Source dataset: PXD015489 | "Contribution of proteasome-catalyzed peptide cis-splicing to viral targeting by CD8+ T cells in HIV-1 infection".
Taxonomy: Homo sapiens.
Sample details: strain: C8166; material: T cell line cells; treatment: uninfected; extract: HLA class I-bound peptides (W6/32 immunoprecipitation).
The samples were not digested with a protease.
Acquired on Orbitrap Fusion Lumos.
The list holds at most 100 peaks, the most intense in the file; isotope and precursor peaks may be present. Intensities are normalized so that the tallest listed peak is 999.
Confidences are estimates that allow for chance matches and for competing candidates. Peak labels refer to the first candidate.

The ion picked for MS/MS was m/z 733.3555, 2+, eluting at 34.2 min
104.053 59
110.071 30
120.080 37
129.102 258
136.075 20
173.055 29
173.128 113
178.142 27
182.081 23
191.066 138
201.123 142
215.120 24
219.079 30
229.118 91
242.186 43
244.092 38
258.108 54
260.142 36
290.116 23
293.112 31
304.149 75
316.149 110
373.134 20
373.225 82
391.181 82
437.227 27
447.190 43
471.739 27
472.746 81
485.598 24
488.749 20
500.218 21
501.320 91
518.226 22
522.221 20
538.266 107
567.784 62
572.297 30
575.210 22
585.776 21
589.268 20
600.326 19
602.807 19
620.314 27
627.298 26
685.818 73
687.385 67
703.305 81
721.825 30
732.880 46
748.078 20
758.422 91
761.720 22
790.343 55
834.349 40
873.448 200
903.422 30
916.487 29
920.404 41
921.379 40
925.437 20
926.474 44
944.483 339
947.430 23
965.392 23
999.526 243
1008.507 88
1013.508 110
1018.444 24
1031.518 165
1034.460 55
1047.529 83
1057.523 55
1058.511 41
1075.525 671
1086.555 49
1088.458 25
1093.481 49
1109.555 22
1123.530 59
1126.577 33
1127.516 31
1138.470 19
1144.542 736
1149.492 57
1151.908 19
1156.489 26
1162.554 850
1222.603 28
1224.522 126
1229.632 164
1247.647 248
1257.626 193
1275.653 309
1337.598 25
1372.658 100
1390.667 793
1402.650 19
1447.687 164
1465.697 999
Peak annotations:
mz,ion
191.066,y2 +DG
304.149,y3 +L
391.181,y4 +S
522.221,y5 +M
965.392,y10
1093.481,y11 +K
1224.522,y12 +M
1337.598,y13 +I
242.186,b2 +KI
373.225,b3 +M
501.320,b4 +K
687.385,b6 +GE
758.422,b7 +A
873.448,b8 +D
437.227,b8^2+
944.483,b9 +A
472.746,b9^2+
1075.525,b10 +M
538.266,b10^2+
1162.554,b11 +S
1390.667,b13 +LD
173.055,y2-H2O
926.474,b9-H2O
1057.523,b10-H2O
1144.542,b11-H2O
1257.626,b12-H2O
1372.658,b13-H2O
916.487,a9
1047.529,a10
1465.697,prec
173.128,internal SL-CO
201.123,internal SL
219.079,internal MS
229.118,internal LD
258.108,internal GEA
260.142,internal MK
290.116,internal AMS
316.149,internal SLD
373.134,internal GEAD
447.190,internal MSLD
104.053,imm. M
Suggested sequence: KIMKGEADAMSLDG, 99%
Formula: C60H104N16O22S2 | Precursor error: +0.8 ppm | Intensity explained: 67% | Bond coverage: 12 of 13 | Protein match: Serotransferrin (TF, Q29443) | Position in protein: 402-415 | Order not shown by the fragments: G5-E6